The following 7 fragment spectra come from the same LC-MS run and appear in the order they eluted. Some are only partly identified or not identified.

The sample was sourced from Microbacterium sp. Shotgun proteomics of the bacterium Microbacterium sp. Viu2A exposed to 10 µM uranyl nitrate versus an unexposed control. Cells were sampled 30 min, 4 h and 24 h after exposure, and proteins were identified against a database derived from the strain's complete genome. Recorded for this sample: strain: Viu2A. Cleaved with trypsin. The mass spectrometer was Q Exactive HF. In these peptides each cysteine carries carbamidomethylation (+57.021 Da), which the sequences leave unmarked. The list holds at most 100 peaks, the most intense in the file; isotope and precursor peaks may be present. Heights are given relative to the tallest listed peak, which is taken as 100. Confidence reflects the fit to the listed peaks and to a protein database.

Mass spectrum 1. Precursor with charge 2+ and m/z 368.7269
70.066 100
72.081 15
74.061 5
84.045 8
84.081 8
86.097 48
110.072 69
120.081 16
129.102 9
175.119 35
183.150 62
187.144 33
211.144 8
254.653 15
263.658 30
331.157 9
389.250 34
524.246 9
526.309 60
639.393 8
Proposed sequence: unidentified
Neutral mass: 735.439 Da

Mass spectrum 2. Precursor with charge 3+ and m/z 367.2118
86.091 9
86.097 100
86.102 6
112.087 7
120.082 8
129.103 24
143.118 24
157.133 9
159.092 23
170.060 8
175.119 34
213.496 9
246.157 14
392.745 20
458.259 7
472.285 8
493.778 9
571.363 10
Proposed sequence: LALREAEAAR (confidence 75%)
Neutral mass: 1098.614 Da
Matched peaks: 86.097 is L/I immonium, 112.087 is R-NH3 immonium, 157.133 is a2, 175.119 is y1, 246.157 is y2, 458.259 is y8++, 493.778 is y9++

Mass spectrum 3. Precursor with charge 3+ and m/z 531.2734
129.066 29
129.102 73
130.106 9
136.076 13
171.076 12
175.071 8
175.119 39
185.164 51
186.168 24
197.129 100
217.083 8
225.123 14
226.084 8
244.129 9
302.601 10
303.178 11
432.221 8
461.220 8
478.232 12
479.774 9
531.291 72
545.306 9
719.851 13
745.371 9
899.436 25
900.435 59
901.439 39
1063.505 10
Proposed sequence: unassigned
Neutral mass: 1590.798 Da

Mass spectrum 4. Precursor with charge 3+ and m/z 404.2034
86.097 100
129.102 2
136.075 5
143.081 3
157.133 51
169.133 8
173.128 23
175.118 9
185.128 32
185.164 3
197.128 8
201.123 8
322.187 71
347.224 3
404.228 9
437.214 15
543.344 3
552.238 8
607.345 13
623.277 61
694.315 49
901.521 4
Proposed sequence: none found
Neutral mass: 1209.588 Da

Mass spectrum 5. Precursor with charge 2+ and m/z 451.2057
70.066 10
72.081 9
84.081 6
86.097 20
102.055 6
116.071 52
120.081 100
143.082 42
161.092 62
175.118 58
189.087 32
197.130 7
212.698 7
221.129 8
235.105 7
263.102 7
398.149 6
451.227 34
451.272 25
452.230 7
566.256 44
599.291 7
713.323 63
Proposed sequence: no reliable match
Neutral mass: 900.397 Da

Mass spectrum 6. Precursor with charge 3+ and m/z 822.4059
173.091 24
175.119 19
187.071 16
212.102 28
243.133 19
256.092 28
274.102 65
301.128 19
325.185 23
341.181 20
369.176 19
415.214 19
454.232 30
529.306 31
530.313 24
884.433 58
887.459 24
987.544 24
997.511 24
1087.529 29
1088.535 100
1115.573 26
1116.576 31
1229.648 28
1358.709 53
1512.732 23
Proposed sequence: unidentified
Neutral mass: 2464.196 Da

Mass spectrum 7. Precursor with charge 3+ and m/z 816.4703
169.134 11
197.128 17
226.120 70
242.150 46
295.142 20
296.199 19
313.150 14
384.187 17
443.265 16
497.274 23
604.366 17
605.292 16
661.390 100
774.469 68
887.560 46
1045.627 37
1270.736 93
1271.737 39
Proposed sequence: LIERTGGSVIPFLAVPRHETVR (confidence 35%)
Neutral mass: 2446.389 Da
Matched peaks: 497.274 is y8++, 1270.736 is b12, 1271.737 is b12 isotope